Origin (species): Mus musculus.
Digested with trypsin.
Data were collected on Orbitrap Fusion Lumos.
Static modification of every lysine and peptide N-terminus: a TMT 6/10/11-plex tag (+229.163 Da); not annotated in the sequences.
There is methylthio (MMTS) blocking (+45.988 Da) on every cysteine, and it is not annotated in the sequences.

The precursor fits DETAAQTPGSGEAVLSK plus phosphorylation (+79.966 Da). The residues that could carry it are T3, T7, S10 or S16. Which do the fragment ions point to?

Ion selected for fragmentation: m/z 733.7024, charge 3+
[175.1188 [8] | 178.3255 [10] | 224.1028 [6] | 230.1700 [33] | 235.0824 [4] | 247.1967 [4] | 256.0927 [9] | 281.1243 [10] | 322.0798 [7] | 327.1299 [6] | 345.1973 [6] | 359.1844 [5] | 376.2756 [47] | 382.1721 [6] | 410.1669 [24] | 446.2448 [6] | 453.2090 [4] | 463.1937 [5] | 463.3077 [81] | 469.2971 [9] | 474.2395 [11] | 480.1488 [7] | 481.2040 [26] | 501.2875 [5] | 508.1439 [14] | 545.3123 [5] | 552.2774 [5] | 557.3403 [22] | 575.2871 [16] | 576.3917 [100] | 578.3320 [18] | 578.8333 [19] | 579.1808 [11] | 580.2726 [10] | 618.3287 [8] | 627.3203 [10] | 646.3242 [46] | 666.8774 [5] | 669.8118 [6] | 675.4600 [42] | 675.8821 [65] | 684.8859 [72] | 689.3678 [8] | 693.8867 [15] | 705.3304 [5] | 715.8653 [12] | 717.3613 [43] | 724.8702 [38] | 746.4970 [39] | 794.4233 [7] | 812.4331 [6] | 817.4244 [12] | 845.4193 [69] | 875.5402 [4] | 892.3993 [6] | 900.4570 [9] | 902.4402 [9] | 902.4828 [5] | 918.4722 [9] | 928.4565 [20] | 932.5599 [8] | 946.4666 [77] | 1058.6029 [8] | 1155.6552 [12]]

The modification sits at S10, so the peptide is DETAAQTPGS(+79.97)GEAVLSK. The signal assigned to y10++ at 627.3203 and b7 at 946.4666 is compatible with S10 and not with T7. S10 fits y2 at 463.3077, y3 at 576.3917 and y4 at 675.4600; the alternative, S16, fails to. S10, not T3, is consistent with b4 at 646.3242, b6 at 845.4193 and b7 at 946.4666.

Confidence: confident
Annotation:
* 376.2756 = y1
* 463.3077 = y2
* 576.3917 = y3
* 675.4600 = y4
* 746.4970 = y5
* 875.5402 = y6
* 932.5599 = y7
* 627.3203 = y10++
* 345.1973 = b1
* 474.2395 = b2
* 575.2871 = b3
* 646.3242 = b4
* 717.3613 = b5
* 845.4193 = b6
* 946.4666 = b7
* 1058.6029 = y9-H3PO4
* 1155.6552 = y10-H3PO4
* 578.3320 = y10-H3PO4++
* 928.4565 = b7-H2O
* 446.2448 = a2
* 618.3287 = a4
* 689.3678 = a5
* 817.4244 = a6
* 918.4722 = a7
* 322.0798 = PGS(+79.97) internal
* 508.1439 = PGS(+79.97)GE internal
* 579.1808 = PGS(+79.97)GEA internal
* 230.1700 = cleaved tag
* 578.8333 = y10-H3PO4++ 13C